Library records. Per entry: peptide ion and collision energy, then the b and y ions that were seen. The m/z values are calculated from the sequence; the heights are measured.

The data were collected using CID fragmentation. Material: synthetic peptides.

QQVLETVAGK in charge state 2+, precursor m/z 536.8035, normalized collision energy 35
(204.134,153) y2
(238.147,20) y5²⁺
(257.124,123) b2
(275.171,297) y3
(356.193,61) b3
(359.211,74) y7²⁺
(374.240,235) y4
(469.277,158) b4
(475.287,883) y5
(598.320,60) b5
(604.330,999) y6
(699.367,74) b6
(717.414,764) y7
(798.436,62) b7
(816.483,449) y8
(869.473,87) b8
(926.494,278) b9
(944.541,156) y9

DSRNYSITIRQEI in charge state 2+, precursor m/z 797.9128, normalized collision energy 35
(261.145,1) y2
(359.167,8) b3
(362.156,1) b6²⁺
(380.222,2) y6²⁺
(389.203,2) y3
(469.222,1) b8²⁺
(473.210,5) b4
(480.280,1) y8²⁺
(545.304,19) y4
(561.811,1) y9²⁺
(603.815,20) b10²⁺
(618.833,12) y10²⁺
(636.274,10) b5
(658.388,13) y5
(696.883,28) y11²⁺
(723.306,35) b6
(732.365,82) b12²⁺
(740.399,999) y12²⁺
(759.436,47) y6
(836.390,15) b7
(872.520,17) y7
(937.437,11) b8
(959.552,25) y8
(1050.521,21) b9
(1122.615,22) y9
(1206.623,2) b10
(1236.658,23) y10
(1334.681,3) b11

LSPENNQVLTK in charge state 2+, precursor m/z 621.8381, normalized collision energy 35
(201.123,7) b2
(248.160,12) y2
(298.176,1) b3
(361.245,17) y3
(427.219,3) b4
(460.313,14) y4
(473.254,3) y8²⁺
(521.780,999) y9²⁺
(541.262,3) b5
(565.296,32) y10²⁺
(588.372,5) y5
(655.305,3) b6
(702.414,9) y6
(783.363,22) b7
(816.457,13) y7
(882.432,10) b8
(945.500,6) y8
(995.516,8) b9
(1042.553,39) y9
(1096.563,16) b10
(1129.585,1) y10

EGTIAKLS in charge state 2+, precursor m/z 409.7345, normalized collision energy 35
(187.071,34) b2
(219.134,118) y2
(266.179,21) y5²⁺
(288.119,36) b3
(300.671,2) b6²⁺
(316.703,129) y6²⁺
(345.213,25) y7²⁺
(347.229,923) y3
(357.213,134) b7²⁺
(418.266,999) y4
(472.240,22) b5
(531.350,100) y5
(600.335,26) b6
(632.398,49) y6
(689.419,3) y7
(713.419,72) b7

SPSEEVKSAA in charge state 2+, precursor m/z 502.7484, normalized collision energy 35
(161.092,33) y2
(185.092,192) b2
(248.124,40) y3
(272.124,60) b3
(302.669,15) y6²⁺
(367.190,59) y7²⁺
(376.219,128) y4
(379.190,76) b7²⁺
(410.706,197) y8²⁺
(422.706,199) b8²⁺
(458.225,999) b9²⁺
(459.232,656) y9²⁺
(475.287,309) y5
(530.209,162) b5
(604.330,303) y6
(629.278,546) b6
(733.373,92) y7
(757.373,172) b7
(820.405,333) y8
(844.405,127) b8
(915.442,80) b9

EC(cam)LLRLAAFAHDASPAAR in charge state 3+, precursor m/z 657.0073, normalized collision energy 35
(246.156,10) y2
(251.143,2) y5²⁺
(290.081,20) b2
(317.193,9) y3
(344.175,3) y7²⁺
(393.221,15) b6²⁺
(403.165,1) b3
(412.704,564) y8²⁺
(414.246,232) y4
(428.739,19) b7²⁺
(448.223,107) y9²⁺
(464.258,37) b8²⁺
(501.278,274) y5
(521.757,88) y10²⁺
(537.792,43) b9²⁺
(557.275,78) y11²⁺
(572.315,763) y6
(573.310,247) b10²⁺
(592.794,50) y12²⁺
(641.840,290) b11²⁺
(649.336,63) y13²⁺
(672.350,44) b5
(687.342,999) y7
(699.353,592) b12²⁺
(727.387,60) y14²⁺
(734.872,242) b13²⁺
(778.388,190) b14²⁺
(783.929,39) y15²⁺
(785.434,41) b6
(824.401,419) y8
(840.471,122) y16²⁺
(856.471,98) b7
(862.433,95) b16²⁺
(895.438,139) y9
(897.951,67) b17²⁺
(920.486,12) y17²⁺
(927.508,208) b8
(1042.506,28) y10
(1074.576,180) b9
(1113.544,14) y11
(1145.614,512) b10
(1184.581,9) y12
(1282.672,4) b11
(1297.665,1) y13
(1397.699,1) b12
(1468.737,1) b13
(1555.769,2) b14

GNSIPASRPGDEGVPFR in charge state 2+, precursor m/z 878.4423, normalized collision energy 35
(259.104,3) b3
(322.187,2) y2
(372.188,5) b4
(419.240,56) y3
(438.714,1) y8²⁺
(440.735,1) b9²⁺
(469.241,1) b5
(469.246,1) b10²⁺
(487.241,2) y9²⁺
(518.309,7) y4
(540.278,2) b6
(565.291,14) y10²⁺
(575.330,223) y5
(591.281,1) b12²⁺
(608.807,15) y11²⁺
(627.310,8) b7
(644.326,10) y12²⁺
(692.852,78) y13²⁺
(704.373,875) y6
(717.852,6) b15²⁺
(749.394,33) y14²⁺
(783.411,108) b8
(792.910,40) y15²⁺
(819.400,11) y7
(849.932,10) y16²⁺
(937.485,7) b10
(973.474,178) y9
(1052.512,999) b11
(1129.575,7) y10
(1181.555,153) b12
(1216.607,4) y11
(1238.576,11) b13
(1337.644,140) b14
(1384.697,11) y13
(1434.697,6) b15
(1581.766,46) b16

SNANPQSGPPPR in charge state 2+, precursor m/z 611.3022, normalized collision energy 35
(175.119,5) y1
(202.082,111) b2
(272.172,32) y2
(273.119,99) b3
(369.224,111) y3
(387.162,251) b4
(418.225,177) y8²⁺
(466.277,398) y4
(475.246,153) y9²⁺
(484.215,17) b5
(510.765,89) y10²⁺
(523.299,278) y5
(567.786,14) y11²⁺
(610.331,1) y6
(699.306,80) b7
(738.389,66) y7
(756.327,104) b8
(835.442,999) y8
(853.380,17) b9
(949.485,146) y9
(950.433,70) b10
(1020.522,53) y10
(1047.485,4) b11

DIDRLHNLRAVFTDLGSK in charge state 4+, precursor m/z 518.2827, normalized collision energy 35
(146.087,1) y3²⁺
(147.113,4) y1
(229.118,62) b2
(234.145,31) y2
(250.627,5) b4²⁺
(250.801,5) b6³⁺
(260.142,7) y5²⁺
(291.166,94) y3
(307.169,2) b5²⁺
(310.666,14) y6²⁺
(326.510,2) b8³⁺
(344.145,20) b3
(365.205,5) y10³⁺
(375.698,219) b6²⁺
(378.544,9) b9³⁺
(384.200,26) y7²⁺
(402.223,35) b10³⁺
(404.250,721) y4
(432.720,193) b7²⁺
(433.735,22) y8²⁺
(435.246,173) b11³⁺
(469.253,11) y9²⁺
(484.269,167) b12³⁺
(486.600,93) y13³⁺
(500.246,82) b4
(519.277,1) y5
(524.295,14) y14³⁺
(547.304,30) y10²⁺
(567.312,21) b9²⁺
(593.988,38) b15³⁺
(602.831,49) b10²⁺
(603.846,153) y11²⁺
(613.330,128) b5
(614.671,999) y16³⁺
(620.325,132) y6
(642.006,16) b17³⁺
(652.365,442) b11²⁺
(652.366,442) y17³⁺
(660.867,620) y12²⁺
(725.899,321) b12²⁺
(729.397,53) y13²⁺
(750.389,26) b6
(767.393,89) y7
(776.423,90) b13²⁺
(833.937,467) b14²⁺
(864.432,3) b7
(866.462,7) y8
(890.479,46) b15²⁺
(918.989,63) b16²⁺
(921.503,2) y16²⁺
(937.499,8) y9
(977.516,1) b8

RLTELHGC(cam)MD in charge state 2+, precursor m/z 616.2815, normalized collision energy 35
(265.085,89) y2
(270.192,10) b2
(307.187,1) b5²⁺
(310.102,3) y5²⁺
(366.644,4) y6²⁺
(371.240,18) b3
(375.716,71) b6²⁺
(404.227,66) b7²⁺
(425.116,45) y3
(431.165,5) y7²⁺
(481.689,4) y8²⁺
(482.137,61) y4
(484.243,999) b8²⁺
(500.283,287) b4
(538.231,5) y9²⁺
(549.763,442) b9²⁺
(619.196,1) y5
(732.280,112) y6
(750.426,566) b6
(807.447,120) b7
(861.323,18) y7
(962.371,23) y8
(967.478,29) b8
(1075.455,13) y9
(1098.518,1) b9

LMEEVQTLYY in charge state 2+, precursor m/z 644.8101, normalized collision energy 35
(182.081,42) y1
(245.132,36) b2
(345.145,454) y2
(374.174,45) b3
(458.229,82) y3
(503.217,146) b4
(559.276,947) y4
(602.285,610) b5
(687.335,625) y5
(730.344,999) b6
(786.403,118) y6
(831.392,89) b7
(915.446,42) y7
(944.476,560) b8
(1044.488,17) y8
(1107.539,854) b9
(1175.529,1) y9

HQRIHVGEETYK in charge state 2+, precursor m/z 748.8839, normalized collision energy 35
(266.125,64) b2
(310.176,149) y2
(363.669,6) y6²⁺
(386.222,53) b6²⁺
(411.224,279) y3
(413.203,12) y7²⁺
(414.733,23) b7²⁺
(422.226,186) b3
(479.254,156) b8²⁺
(535.310,211) b4
(538.275,6) y9²⁺
(540.266,332) y4
(543.776,386) b9²⁺
(594.299,414) b10²⁺
(616.325,60) y10²⁺
(669.309,76) y5
(672.369,708) b5
(675.831,999) b11²⁺
(680.354,565) y11²⁺
(726.330,923) y6
(771.437,671) b6
(825.399,340) y7
(828.459,149) b7
(957.501,587) b8
(962.458,276) y8
(1075.542,206) y9
(1086.544,497) b9
(1187.592,99) b10
(1231.643,216) y10
(1350.655,72) b11
(1359.702,41) y11

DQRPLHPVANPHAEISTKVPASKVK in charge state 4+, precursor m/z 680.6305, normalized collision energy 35
(200.601,9) b3²⁺
(231.158,4) y4²⁺
(244.093,13) b2
(246.181,16) y2
(249.127,4) b4²⁺
(286.192,9) y8³⁺
(315.175,56) b8³⁺
(315.203,56) y6²⁺
(319.875,5) y9³⁺
(338.854,4) b9³⁺
(364.737,42) y7²⁺
(374.198,179) b6²⁺
(374.276,179) y3
(376.868,4) b10³⁺
(422.725,77) b7²⁺
(453.273,12) y13³⁺
(454.906,58) b12³⁺
(461.308,21) y4
(472.259,127) b8²⁺
(478.585,74) b13³⁺
(479.308,37) y9²⁺
(497.247,18) b4
(498.959,27) y14³⁺
(507.778,138) b9²⁺
(521.599,258) b14³⁺
(531.310,34) y15³⁺
(532.345,27) y5
(559.294,148) b15³⁺
(564.799,187) b10²⁺
(569.325,14) y16³⁺
(579.366,240) y11²⁺
(588.304,87) b16³⁺
(593.004,63) y17³⁺
(610.331,50) b5
(613.325,78) b11²⁺
(626.027,19) y18³⁺
(629.398,830) y6
(643.888,192) y12²⁺
(664.685,389) b18³⁺
(697.708,382) b19³⁺
(717.373,47) b13²⁺
(728.466,312) y7
(741.758,34) y21³⁺
(747.390,999) b6
(753.738,64) b21³⁺
(774.109,70) y22³⁺
(781.895,207) b14²⁺
(796.462,311) y15²⁺
(825.447,309) b23³⁺
(838.437,189) b15²⁺
(844.442,90) b7
(853.483,176) y16²⁺
(856.561,122) y8
(858.470,264) b24³⁺
(868.829,36) y24³⁺
(881.953,79) b16²⁺
(889.002,561) y17²⁺
(932.477,94) b17²⁺
(938.536,116) y18²⁺
(943.511,50) b8
(957.609,77) y9
(987.063,381) y19²⁺
(996.524,122) b18²⁺
(1014.548,34) b9
(1044.641,115) y10
(1046.058,46) b19²⁺
(1055.592,4) y20²⁺
(1094.585,4) b20²⁺
(1128.591,47) b10
(1157.725,39) y11
(1160.660,5) y22²⁺
(1173.619,8) b22²⁺
(1225.644,1) b11
(1286.768,5) y12
(1287.201,5) b24²⁺
(1357.805,17) y13